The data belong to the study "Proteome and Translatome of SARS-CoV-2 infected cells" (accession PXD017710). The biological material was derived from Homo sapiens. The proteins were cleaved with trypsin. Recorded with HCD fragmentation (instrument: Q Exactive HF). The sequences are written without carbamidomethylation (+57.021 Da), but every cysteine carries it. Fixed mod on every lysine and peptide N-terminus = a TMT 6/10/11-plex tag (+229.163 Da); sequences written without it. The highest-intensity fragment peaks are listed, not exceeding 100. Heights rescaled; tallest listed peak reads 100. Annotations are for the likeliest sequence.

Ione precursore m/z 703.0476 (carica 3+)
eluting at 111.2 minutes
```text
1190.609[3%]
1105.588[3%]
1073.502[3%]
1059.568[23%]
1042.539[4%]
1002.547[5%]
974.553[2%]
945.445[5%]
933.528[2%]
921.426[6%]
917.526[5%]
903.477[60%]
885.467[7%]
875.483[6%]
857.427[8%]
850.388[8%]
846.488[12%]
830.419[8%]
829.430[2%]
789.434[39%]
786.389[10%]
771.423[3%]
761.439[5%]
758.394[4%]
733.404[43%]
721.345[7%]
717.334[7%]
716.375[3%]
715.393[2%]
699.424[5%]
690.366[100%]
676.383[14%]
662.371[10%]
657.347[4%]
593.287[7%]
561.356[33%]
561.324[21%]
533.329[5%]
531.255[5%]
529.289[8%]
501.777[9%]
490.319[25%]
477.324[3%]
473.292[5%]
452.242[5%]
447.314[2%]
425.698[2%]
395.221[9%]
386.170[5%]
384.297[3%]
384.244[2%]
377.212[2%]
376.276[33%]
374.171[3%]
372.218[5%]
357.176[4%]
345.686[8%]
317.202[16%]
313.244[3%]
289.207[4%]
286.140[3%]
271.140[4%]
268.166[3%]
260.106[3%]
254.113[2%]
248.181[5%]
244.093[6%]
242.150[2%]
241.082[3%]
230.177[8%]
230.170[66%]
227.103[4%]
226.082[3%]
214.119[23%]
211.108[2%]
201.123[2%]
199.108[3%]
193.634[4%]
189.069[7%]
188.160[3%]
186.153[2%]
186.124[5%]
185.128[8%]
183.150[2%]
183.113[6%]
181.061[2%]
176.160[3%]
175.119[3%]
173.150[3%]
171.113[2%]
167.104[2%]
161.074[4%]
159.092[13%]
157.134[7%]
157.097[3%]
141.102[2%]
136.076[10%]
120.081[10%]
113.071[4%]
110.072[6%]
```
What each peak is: 376.28 is y1 | 490.32 is y2 | 561.36 is y3 | 676.38 is y4 | 733.40 is y5 | 846.49 is y6 | 917.53 is y7 | 1105.59 is y9 | 317.20 is b1 | 561.32 is b3 | 690.37 is b4 | 789.43 is b5 | 903.48 is b6 | 1002.55 is b7 | 1059.57 is b8 | 1190.61 is b9 | 473.29 is y2-NH3 | 715.39 is y5-H2O | 716.38 is y5-NH3 | 771.42 is b5-H2O | 885.47 is b6-H2O | 1042.54 is b8-NH3 | 289.21 is a1 | 533.33 is a3 | 662.37 is a4 | 761.44 is a5 | 875.48 is a6 | 974.55 is a7 | 157.10 is internal VG | 157.13 is internal AL-CO | 161.07 is internal GM-CO | 171.11 is internal LG | 185.13 is internal AL | 186.12 is internal VN-CO | 189.07 is internal GM | 214.12 is internal VN | 242.15 is internal ALG | 244.09 is internal GDA | 260.11 is internal GMA | 271.14 is internal NVG | 286.14 is internal LGD | 357.18 is internal ALGD | 374.17 is internal PFE | 120.08 is immonium F | 230.17 is intact tag
First choice: SPFEVNVGMALGDANK
Estimated probability: 99%
Chemical formula: C87[13C]8H153N21[15N]2O28S | Error: +1.2 ppm | Matched intensity: 72% | Source protein: Filamin-C (FLNC, Q14315) | Position in protein: 362-377 | Species: Homo sapiens